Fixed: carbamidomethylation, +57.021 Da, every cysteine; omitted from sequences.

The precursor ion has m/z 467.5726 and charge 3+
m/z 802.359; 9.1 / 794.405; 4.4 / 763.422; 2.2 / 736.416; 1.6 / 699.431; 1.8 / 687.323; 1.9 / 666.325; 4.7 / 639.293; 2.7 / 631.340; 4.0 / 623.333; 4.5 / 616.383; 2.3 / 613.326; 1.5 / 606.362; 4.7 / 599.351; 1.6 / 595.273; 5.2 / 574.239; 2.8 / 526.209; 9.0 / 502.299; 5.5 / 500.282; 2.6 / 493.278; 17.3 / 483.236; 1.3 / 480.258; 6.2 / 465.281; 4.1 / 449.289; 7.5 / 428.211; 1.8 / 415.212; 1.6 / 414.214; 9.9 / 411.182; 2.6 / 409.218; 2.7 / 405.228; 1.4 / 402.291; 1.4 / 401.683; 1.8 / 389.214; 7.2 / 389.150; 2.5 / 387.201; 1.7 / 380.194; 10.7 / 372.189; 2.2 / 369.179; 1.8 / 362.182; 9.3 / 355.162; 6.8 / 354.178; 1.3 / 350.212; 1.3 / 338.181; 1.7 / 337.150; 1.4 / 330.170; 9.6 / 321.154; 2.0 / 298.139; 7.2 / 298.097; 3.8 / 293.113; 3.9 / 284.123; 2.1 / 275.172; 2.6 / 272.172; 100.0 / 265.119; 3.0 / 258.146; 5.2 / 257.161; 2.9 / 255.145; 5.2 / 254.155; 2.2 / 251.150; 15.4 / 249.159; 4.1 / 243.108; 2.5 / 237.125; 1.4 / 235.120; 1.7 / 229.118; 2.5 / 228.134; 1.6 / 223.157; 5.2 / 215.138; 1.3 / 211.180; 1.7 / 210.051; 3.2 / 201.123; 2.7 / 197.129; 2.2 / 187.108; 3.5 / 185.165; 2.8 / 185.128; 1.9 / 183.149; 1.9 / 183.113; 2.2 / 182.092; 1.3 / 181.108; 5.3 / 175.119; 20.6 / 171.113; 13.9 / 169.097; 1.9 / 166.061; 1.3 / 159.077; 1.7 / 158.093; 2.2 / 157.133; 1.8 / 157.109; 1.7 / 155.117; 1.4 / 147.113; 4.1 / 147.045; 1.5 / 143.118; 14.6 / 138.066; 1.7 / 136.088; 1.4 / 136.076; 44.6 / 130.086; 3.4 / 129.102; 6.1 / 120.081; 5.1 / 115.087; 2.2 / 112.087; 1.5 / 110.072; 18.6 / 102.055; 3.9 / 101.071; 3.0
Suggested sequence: YLHCLDVIDPR - secure
Mods: only the fixed ones; Precursor mass error: +3.0 ppm; Share of listed intensity explained: 50%; Bond coverage: 8 of 10; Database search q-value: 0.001; Protein: Sideroflexin-5 (sfxn-5, Q5FC79); Position in protein: 32-42; Stretches of unproven order: Y1-H3
Peak annotations:
175.119,y_1 +R
272.172,y_2 +P
387.201,y_3 +D
500.282,y_4 +I
599.351,y_5 +V
414.214,b_3 +YLH
574.239,b_4 +C
687.323,b_5 +L
802.359,b_6 +D
401.683,b_6²⁺
157.109,y_1-H2O
158.093,y_1-NH3
255.145,y_2-NH3
405.228,y_7-H2O²⁺
249.159,a_2
201.123,internal LD-CO
223.157,internal LH-CO
229.118,internal LD
251.150,internal LH
298.097,internal HC
389.150,internal CLD
411.182,internal LHC
526.209,internal HCLD
110.072,immonium H
112.087,immonium R-NH3
136.076,immonium Y

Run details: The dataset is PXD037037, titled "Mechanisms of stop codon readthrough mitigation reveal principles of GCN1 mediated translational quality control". Species listed for the study: Caenorhabditis elegans and Homo sapiens. Proteolysis: trypsin. Instrument = Q Exactive HF; fragmentation = HCD.